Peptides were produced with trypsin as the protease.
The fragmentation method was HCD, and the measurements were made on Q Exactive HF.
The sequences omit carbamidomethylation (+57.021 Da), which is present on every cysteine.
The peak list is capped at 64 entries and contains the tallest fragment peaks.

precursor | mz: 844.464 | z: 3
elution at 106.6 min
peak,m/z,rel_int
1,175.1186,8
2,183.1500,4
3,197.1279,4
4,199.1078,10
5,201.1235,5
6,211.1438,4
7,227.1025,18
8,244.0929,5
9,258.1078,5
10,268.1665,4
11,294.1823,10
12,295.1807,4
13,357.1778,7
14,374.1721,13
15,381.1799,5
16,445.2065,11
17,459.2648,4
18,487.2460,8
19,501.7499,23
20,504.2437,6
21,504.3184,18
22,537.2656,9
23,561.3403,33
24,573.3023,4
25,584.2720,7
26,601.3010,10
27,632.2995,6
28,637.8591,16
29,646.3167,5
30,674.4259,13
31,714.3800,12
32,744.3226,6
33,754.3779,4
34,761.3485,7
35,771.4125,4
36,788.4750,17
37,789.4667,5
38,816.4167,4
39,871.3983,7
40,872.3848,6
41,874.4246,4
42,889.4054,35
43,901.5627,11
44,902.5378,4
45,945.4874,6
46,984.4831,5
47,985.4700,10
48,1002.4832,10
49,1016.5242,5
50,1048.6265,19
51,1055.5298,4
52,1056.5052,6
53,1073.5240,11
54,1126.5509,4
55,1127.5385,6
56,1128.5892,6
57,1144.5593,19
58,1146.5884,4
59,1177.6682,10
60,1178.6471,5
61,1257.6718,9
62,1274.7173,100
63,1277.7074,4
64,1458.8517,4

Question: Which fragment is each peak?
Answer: 1274.72 = y11, 889.41 = b7, 561.34 = y5, 1048.63 = y9, 1144.56 = b10, 227.10 = internal-PE, 504.32 = y4, 788.48 = y7, 637.86 = y11 2+, 674.43 = y6, 374.17 = internal-PEF, 714.38 = internal-PEFLNI, 1073.52 = b9, 901.56 = y8, 1177.67 = y10, 1002.48 = b8, 294.18 = y2, 199.11 = internal-PE-CO, 601.30 = internal-PEFLN, 985.47 = b8-NH3, 1257.67 = b11, 357.18 = b3, 871.40 = b7-H2O, 761.35 = b6, 1056.51 = b9-NH3, 872.38 = b7-NH3, 1127.54 = b10-NH3, 632.30 = b5, 744.32 = b6-NH3, 504.24 = b4, 258.11 = internal-QE, 244.09 = b2, 984.48 = b8-H2O, 211.14 = internal-IP, 1055.53 = b9-H2O, 1126.55 = b10-H2O, 183.15 = internal-IP-CO, 268.17 = internal-IGP, 1458.85 = y13

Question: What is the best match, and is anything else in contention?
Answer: QDIFQEQLAAIPEFLNIGPLFK
Est. probability: 99%

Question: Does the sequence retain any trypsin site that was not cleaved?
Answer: No missed cleavages.

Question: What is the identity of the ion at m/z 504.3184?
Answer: At m/z 504.3184: y4, corresponding to the last 4 residues (PLFK), charge 1+.